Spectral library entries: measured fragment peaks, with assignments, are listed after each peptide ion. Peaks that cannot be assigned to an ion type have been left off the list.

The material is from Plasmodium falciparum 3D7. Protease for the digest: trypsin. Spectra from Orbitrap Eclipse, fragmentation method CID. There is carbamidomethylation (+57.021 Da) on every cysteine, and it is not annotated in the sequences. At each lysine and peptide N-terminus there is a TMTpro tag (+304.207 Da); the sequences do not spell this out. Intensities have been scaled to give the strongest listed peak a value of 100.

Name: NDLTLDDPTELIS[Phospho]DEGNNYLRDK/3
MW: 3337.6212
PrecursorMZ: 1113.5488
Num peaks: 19
451.321 31 y1
534.285 31 b2
566.349 8 y2
642.356 7 y8++
647.369 15 b3
698.370 9 y9-NH3++
706.877 29 y9++
748.415 9 b4
911.983 9 y13-H3PO4++
912.486 17 y13-H3PO4++ isotope
912.986 21 y13-H3PO4++ 2nd isotope
976.526 56 b6
1091.554 100 b7
1133.075 8 y17-H3PO4++
1412.744 9 y9
1418.699 7 b10
1419.697 10 b10 isotope
1596.786 7 y11-H3PO4
1597.797 11 y11-H3PO4 isotope
Estimated confidence: high